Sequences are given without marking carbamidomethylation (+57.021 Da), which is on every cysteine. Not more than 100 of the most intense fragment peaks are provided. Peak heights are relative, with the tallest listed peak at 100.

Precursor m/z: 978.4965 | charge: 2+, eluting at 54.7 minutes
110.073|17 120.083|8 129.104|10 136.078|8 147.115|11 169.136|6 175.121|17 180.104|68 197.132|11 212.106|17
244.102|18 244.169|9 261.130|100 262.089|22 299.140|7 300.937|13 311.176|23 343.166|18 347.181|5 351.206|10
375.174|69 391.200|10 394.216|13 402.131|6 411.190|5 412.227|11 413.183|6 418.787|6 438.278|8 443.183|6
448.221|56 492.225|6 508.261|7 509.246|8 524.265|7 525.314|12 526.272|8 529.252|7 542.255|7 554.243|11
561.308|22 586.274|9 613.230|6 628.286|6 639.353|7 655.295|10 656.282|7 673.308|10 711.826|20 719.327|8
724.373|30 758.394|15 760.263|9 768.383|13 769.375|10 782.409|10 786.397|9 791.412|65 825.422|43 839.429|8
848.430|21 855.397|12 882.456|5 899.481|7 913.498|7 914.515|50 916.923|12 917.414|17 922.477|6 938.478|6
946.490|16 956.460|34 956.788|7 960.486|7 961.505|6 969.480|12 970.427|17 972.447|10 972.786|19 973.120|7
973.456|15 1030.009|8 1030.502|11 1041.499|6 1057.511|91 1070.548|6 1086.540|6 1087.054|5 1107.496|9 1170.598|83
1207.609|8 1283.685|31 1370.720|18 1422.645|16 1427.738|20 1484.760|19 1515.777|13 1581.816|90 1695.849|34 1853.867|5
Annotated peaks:
- 136.078: immonium Y
- 175.121: y1
- 197.132: b2-CH4SO
- 212.106: NP internal
- 261.130: b2
- 262.089: M[Oxidation]N internal
- 299.140: PGGS internal
- 311.176: b3-CH4SO
- 347.181: a3
- 375.174: b3
- 391.200: y3
- 412.227: PGGSI internal
- 448.221: y4
- 509.246: MTYI internal
- 525.314: PGGSII internal
- 529.252: b5
- 561.308: y5
- 586.274: b6
- 655.295: b7-H2O
- 656.282: b7-NH3
- 673.308: b7
- 724.373: y6
- 758.394: a8
- 768.383: b8-H2O
- 782.409: y15-H2O++
- 786.397: b8
- 791.412: y15++
- 825.422: y7
- 839.429: y16-H2O++
- 848.430: y16++
- 882.456: b9-NH3
- 899.481: b9
- 946.490: precursor-CH4SO++
- 956.460: y8
- 1057.511: y9
- 1170.598: y10
- 1283.685: y11
- 1370.720: y12
- 1427.738: y13
- 1484.760: y14
- 1581.816: y15
- 1695.849: y16
Top candidate: IM[Oxidation]NPGGSIITMTYIGSER (confidence 0.99)
Elemental formula: C83H138N22O28S2 | Monoisotopic mass: 1954.9492 Da | Share of listed intensity explained: 63% | Bonds covered: 15 of 17 | Protein: Enoyl-[acyl-carrier-protein] reductase [NADH] (fabI, A0AAW9JY40) | Measured neutral mass: 1954.978 Da | Residues the ladder does not order: I1-M2, S16-E17

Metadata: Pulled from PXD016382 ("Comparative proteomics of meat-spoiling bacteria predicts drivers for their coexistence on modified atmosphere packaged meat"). Experimental condition: material: bacterial cells; medium: meat simulation medium; time: exponential growth phase. Proteins were subjected to digestion with trypsin. Recorded with HCD fragmentation (instrument: Q Exactive HF-X).